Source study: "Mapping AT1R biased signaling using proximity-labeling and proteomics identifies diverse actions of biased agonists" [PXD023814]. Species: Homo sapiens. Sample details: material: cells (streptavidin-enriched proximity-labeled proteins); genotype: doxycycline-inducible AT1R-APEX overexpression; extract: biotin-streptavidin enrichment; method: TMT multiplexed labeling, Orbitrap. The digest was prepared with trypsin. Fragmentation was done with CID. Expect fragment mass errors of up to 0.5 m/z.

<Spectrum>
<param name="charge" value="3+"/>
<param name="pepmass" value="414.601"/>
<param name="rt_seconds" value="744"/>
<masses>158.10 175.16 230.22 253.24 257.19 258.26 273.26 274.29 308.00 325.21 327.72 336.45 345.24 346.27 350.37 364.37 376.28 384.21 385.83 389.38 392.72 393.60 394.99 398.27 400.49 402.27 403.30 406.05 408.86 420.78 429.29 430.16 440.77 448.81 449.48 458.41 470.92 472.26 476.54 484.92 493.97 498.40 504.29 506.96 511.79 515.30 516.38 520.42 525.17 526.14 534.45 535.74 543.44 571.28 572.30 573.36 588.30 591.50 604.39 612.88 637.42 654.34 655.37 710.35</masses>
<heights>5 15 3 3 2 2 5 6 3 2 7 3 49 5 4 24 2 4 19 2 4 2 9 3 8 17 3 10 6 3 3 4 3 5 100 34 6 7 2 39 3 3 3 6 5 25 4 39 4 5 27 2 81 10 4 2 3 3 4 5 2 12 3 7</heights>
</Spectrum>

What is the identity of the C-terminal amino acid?
Arginine, symbol R.

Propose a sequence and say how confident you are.
#1 (+229.16)-DLGLRLAVR (0.99)

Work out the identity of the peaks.
y1-NH3+: 158.10
y1+: 175.16
y2+: 274.29
y3+ or b1+: 345.24
y6++: 364.37
y8++ or b6++: 449.48
y4+ or b2+: 458.41
b7++: 484.92
b3+: 515.30
b3+ iso1: 516.38
b8++: 534.45